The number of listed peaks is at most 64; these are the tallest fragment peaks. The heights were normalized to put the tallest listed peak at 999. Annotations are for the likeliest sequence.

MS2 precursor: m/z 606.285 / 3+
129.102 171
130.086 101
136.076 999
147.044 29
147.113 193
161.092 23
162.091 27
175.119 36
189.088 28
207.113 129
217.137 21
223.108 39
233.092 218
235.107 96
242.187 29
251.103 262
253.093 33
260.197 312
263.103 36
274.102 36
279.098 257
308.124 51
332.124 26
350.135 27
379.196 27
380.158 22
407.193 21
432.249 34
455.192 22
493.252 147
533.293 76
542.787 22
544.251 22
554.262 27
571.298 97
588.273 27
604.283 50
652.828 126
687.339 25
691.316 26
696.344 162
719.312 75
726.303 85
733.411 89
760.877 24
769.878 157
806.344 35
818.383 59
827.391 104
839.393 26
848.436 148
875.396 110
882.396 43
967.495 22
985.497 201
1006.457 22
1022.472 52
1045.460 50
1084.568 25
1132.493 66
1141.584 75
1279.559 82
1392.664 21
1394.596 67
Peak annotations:
  136.076 Imm-Y
  260.197 y2
  251.103 a2
  279.098 b2
  985.497 y9
  147.113 y1
  129.102 y1-H2O
  696.344 y13^2+
  769.878 y14^2+
  848.436 y8
  493.252 y9^2+
  207.113 int FS-CO
  652.828 y12^2+
  827.391 y15^2+
  130.086 y1-NH3
  571.298 y11^2+
  235.107 int FS
  733.411 y7
  533.293 y5
  1141.584 y11
  818.383 y15-H2O^2+
  308.124 int SYG
  274.102 int TGD
  263.103 int DF
  432.249 y4
  253.093 int HD
  242.187 y2-H2O
  350.135 int DFS
  332.124 int DFS-H2O
  687.339 y13-H2O^2+
  1084.568 y10
  760.877 y14-H2O^2+
  542.787 y10^2+
  455.192 int FSYG
  407.193 int SYGV
Proposed peptide: YDFSYGVHDSITGDIK
Confidence: 0.99
Alternatives: none in contention
Matched intensity: 76%
Bond coverage: 13 of 15
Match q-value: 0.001
Protein match: Cuticular protein 31A (Cpr31A, Q8IPD5)
Location: 135-150
Organism: Drosophila melanogaster
Neutral mass: 1815.833 Da
Order not fixed by the main ion series: S10-I11, G13-D14

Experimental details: The material is from Drosophila melanogaster. Experimental condition: material: third instar larvae; genotype: mef2-Gal4 > UAS-Nep4A::roGFP (muscle overexpression of GFP-tagged Nep4); treatment: bait: Nep4A::roGFP; extract: anti-GFP pull-down, on-bead tryptic digest. Peptides were generated by digestion with trypsin. Acquisition was done on Q Exactive.